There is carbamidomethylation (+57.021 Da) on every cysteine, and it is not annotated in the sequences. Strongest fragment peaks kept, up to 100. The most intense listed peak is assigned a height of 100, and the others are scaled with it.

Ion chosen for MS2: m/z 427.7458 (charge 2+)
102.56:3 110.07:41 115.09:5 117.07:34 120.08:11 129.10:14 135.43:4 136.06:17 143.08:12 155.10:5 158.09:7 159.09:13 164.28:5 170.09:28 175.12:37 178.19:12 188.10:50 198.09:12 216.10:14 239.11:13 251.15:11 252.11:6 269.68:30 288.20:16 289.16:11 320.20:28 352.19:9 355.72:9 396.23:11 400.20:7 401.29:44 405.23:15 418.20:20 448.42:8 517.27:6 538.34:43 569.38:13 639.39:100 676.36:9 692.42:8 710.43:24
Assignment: QSTHLIR
Assignment confidence: 0.98
Theoretical neutral mass: 853.4770 Da
Precursor error: +0.1 ppm
Bond coverage: 5 of 6
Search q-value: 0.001
Precursor neutral mass: 853.477 Da
Order taken from the database: Q1-S2
Ion assignments: y5+ 639.39, a2+ 188.10, y3+ 401.29, y4+ 538.34, Imm-H 110.07, y1+ 175.12, y4++ 269.68, y5++ 320.20, y2+ 288.20, b2+ 216.10, internal TH 239.11, b2-H2O+ 198.09, internal HL 251.15, internal THL 352.19, y1-NH3+ 158.09

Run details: Proteolytic enzyme: trypsin. Which instrument? Orbitrap Fusion Lumos.